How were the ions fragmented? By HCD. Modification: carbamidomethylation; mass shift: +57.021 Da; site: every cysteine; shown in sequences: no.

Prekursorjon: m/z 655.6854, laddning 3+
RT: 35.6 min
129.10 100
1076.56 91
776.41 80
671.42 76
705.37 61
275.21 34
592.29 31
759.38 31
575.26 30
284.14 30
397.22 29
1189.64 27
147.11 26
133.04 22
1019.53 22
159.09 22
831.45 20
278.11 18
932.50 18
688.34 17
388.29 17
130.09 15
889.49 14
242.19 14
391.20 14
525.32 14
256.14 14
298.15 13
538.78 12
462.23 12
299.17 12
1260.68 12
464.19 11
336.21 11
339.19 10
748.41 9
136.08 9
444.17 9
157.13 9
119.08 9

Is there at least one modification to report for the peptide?
No modifications to list.

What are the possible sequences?
KWYNLAIGSTCPWLKK
Estimated confidence: firm
Alternative assignments: none found

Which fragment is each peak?
y1-H2O (129.10) | y1-NH3 (130.09) | imm(C(cam)) (133.04) | imm(Y) (136.08) | y1 (147.11) | imm(W) (159.09) | internal-LK (242.19) | internal-PW-CO (256.14) | y2 (275.21) | internal-YN (278.11) | internal-PW (284.14) | b2-NH3 (298.15) | internal-NLA (299.17) | y5²⁺ (336.21) | y3 (388.29) | internal-YNL (391.20) | internal-PWL (397.22) | internal-CPW (444.17) | internal-YNLA (462.23) | internal-WYN (464.19) | internal-PWLK (525.32) | y9²⁺ (538.78) | b4-NH3 (575.26) | b4 (592.29) | y5 (671.42) | b5-NH3 (688.34) | b5 (705.37) | b6-NH3 (759.38) | b6 (776.41) | y6 (831.45) | b7 (889.49) | y7 (932.50) | y8 (1019.53) | y9 (1076.56) | y10 (1189.64) | y11 (1260.68)

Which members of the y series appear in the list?
y1, y2, y3, y5, y6, y7, y8, y9, y10 and y11.